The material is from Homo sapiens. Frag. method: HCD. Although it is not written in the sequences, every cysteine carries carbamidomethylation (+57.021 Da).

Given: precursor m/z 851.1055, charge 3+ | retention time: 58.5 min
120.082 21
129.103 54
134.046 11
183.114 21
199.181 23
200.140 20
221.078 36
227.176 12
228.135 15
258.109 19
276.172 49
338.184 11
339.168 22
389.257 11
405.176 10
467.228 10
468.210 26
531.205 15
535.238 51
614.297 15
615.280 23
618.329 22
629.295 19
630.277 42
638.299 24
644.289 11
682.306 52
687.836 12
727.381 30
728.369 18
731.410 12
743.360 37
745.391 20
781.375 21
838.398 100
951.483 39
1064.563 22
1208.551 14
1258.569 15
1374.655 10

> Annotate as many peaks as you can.
y1 134.046
y2 221.078
y5 535.238
y6 682.306
y7 781.375
y8 838.398
y9 951.483
y10 1064.563
b2 228.135
b6 745.391
b11^2 638.299
b12 1374.655
b12^2 687.836
b3-H2O 338.184
b3-NH3 339.168
b4-H2O 467.228
b4-NH3 468.210
b5-H2O 614.297
b5-NH3 615.280
b6-H2O 727.381
b6-NH3 728.369
b11-NH3 1258.569
b11-H2O^2 629.295
a2 200.140
internal-II-CO 199.181
internal-II 227.176
internal-QE 258.109
internal-FK 276.172
internal-FLK 389.257
internal-QEF 405.176
immonium F 120.082

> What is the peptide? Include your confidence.
QVQEFLKDGDDVIIIGVFKGESD 99%